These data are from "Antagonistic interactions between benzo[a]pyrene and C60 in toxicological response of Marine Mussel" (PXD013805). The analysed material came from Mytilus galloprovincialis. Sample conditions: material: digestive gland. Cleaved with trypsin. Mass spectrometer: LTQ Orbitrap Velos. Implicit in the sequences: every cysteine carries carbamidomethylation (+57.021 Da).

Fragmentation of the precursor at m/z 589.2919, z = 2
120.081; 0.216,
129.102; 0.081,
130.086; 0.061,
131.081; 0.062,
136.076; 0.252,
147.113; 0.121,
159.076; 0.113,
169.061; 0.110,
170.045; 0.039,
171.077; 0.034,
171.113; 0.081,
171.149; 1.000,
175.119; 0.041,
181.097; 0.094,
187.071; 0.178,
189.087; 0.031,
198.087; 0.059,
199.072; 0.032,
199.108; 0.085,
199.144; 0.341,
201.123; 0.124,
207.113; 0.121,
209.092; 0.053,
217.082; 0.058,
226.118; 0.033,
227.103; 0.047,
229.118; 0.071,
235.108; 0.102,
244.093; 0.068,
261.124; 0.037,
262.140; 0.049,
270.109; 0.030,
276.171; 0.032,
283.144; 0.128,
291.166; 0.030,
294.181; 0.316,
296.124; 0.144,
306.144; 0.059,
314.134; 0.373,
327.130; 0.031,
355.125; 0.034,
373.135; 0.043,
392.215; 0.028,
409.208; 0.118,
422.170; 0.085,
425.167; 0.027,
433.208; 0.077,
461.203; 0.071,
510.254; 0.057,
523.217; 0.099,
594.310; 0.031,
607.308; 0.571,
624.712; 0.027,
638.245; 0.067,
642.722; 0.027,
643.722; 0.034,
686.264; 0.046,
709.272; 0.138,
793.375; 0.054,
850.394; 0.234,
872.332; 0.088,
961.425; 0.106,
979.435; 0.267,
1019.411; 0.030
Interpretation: VVEGGEPTDFK (0.99)
Modified residues: none; Precursor error: +2.5 ppm; Explained intensity: 73%; Neutral mass: 1176.569 Da
Identified fragments: 171.149 [a2], 607.308 [y5], 314.134 [internal PTD], 199.144 [b2], 294.181 [y2], 979.435 [y9], 850.394 [y8], 120.081 [F immonium], 187.071 [internal EG], 296.124 [internal PTD-H2O], 201.123 [internal VE-CO], 147.113 [y1], 409.208 [y3], 159.076 [internal EG-CO], 169.061 [internal EG-H2O], 961.425 [y9-H2O], 181.097 [internal PT-H2O], 199.108 [internal PT], 129.102 [y1-H2O], 171.113 [internal PT-CO], 229.118 [internal VE], 461.203 [internal PTDF], 244.093 [internal EGG], 130.086 [y1-NH3], 217.082 [internal TD], 510.254 [y4], 793.375 [y7], 209.092 [internal EP-H2O], 227.103 [internal EP], 373.135 [internal EGGE], 276.171 [y2-H2O], 199.072 [internal TD-H2O], 189.087 [internal TD-CO]